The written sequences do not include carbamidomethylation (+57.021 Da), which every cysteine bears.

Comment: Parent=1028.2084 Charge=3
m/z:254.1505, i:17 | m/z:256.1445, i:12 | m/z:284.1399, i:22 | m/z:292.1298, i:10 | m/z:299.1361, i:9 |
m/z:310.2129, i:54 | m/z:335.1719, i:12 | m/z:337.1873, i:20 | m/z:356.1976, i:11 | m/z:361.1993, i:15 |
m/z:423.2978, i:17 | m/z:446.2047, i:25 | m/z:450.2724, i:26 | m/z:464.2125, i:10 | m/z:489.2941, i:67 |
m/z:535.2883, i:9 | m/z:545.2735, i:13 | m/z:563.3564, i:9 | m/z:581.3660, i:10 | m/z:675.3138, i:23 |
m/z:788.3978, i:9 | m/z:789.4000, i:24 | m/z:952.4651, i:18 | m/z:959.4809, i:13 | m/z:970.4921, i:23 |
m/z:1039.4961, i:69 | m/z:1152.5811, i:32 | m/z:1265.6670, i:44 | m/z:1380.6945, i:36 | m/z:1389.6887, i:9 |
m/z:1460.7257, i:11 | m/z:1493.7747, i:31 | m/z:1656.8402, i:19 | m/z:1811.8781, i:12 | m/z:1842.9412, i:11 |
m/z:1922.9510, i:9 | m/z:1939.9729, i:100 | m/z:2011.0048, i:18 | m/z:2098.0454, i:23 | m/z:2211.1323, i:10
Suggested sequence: VTASGFPVILSAPWYLDLISYGQDWRK (0.99)
Modified residues: none | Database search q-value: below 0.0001 | Protein match: Beta-hexosaminidase subunit beta (HEXB, P07686) | Position in protein: 436-462 | Protein's organism: Homo sapiens | Precursor neutral mass: 3081.603 Da | Stretches of unproven order: V1-I9, P13-W14, G22-D24, W25-K27
What each peak is:
mz,ion
254.1505,b3-H2O
256.1445,PW-CO internal
284.1399,PW internal
292.1298,SGF internal
310.2129,PVI internal
423.2978,PVIL internal
489.2941,y3
545.2735,b6-H2O
581.3660,PVILSA internal
675.3138,PWYLD internal
788.3978,PWYLDL internal
789.4000,y6
952.4651,y7
970.4921,y15^2
1039.4961,y8
1152.5811,y9
1265.6670,y10
1380.6945,y11
1493.7747,y12
1656.8402,y13
1922.9510,y15-NH3
1939.9729,y15
2011.0048,y16
2098.0454,y17
2211.1323,y18

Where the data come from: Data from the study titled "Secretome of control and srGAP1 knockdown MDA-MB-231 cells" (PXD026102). Organism: Homo sapiens. Sample conditions: strain: MDA-MB-231; material: conditioned medium (secretome); health: breast cancer; time: 48 h conditioning. Enzymatic digestion was performed using trypsin. MS/MS acquired on Q Exactive HF.